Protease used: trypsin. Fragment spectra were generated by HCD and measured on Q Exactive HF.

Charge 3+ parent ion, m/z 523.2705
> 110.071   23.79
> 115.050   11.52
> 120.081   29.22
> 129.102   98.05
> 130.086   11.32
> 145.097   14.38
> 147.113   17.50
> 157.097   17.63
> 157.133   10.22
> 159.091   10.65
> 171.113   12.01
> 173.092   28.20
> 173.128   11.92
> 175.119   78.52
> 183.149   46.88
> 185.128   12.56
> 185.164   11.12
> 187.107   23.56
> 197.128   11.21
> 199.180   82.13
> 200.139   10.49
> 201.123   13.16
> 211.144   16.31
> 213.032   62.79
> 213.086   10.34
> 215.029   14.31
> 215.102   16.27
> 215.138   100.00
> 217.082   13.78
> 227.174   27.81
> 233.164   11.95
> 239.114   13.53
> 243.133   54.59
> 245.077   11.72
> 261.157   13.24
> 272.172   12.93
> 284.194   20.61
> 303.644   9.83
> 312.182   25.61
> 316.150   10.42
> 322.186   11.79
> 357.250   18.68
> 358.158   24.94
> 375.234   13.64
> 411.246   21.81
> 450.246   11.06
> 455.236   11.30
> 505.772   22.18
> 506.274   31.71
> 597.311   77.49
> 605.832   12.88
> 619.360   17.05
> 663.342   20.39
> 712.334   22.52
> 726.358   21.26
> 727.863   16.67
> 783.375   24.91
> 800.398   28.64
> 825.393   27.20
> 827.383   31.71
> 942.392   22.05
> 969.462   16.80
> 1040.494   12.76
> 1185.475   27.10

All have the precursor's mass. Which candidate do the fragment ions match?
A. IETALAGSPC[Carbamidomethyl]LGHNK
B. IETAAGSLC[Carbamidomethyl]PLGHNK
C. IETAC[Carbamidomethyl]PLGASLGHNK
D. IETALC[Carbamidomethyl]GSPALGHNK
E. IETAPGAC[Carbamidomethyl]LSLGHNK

A

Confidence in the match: 90%
Annotated peaks:
- 215.138: a2
- 129.102: y1-H2O
- 243.133: b2
- 825.393: y7
- 110.071: Imm-H
- 663.342: y13^2
- 147.113: y1
- 969.462: y9
- 727.863: y14^2
- 261.157: y2
- 1040.494: y10
- 130.086: y1-NH3
- 455.236: y4
Probable co-eluting peptide: ILGVGGEDDDGEVHR, 3+, precursor 523.25. Ions: y1 175.119, b2 227.174, b3 284.194, y3 411.246, y5 597.311, y6 712.334, y8 942.392, y11 1185.475